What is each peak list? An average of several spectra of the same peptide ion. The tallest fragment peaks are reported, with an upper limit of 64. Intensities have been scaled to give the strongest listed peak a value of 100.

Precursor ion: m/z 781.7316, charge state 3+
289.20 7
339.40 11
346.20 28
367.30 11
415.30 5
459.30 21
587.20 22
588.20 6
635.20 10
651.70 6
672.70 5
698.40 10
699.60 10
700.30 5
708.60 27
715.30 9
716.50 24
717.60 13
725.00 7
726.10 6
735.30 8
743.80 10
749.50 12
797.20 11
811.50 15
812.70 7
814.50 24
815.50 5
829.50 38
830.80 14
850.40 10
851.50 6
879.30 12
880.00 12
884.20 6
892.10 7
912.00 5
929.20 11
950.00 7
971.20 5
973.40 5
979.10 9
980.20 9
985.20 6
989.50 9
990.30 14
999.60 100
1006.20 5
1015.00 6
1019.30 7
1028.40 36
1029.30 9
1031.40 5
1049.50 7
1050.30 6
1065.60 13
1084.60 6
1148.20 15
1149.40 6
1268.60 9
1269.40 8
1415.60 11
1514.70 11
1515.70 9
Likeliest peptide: VGPLPWM[Oxidation]SPATDFVIEQLGNR
How sure: 99%
Could also be: n/a
Modified residues: oxidation on M7
Explained intensity: 59%
Residues the ladder does not order: V1-L4, P5-M7, S8-D12, N20-R21
Marked peaks: b18^2 at 999.60, y7 at 829.50, b19^2 at 1028.40, y3 at 346.20, b13^2 at 708.60, b15^2 at 814.50, y6 at 716.50, y5 at 587.20, y4 at 459.30, y7-H2O at 811.50, y6 iso1 at 717.60, b16^2 at 879.30, b7 at 797.20, b14 at 1514.70, b13 at 1415.60, b4 at 367.30, y6-H2O at 698.40, b12^2 at 635.20, b12 at 1268.60, b14 iso1 at 1515.70, b12 iso1 at 1269.40, y2 at 289.20, y5 iso1 at 588.20, y7^2 at 415.30

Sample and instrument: Source organism: Schizosaccharomyces pombe. Acquired with CID fragmentation. MS2 resolution: low (0.5 m/z tolerance).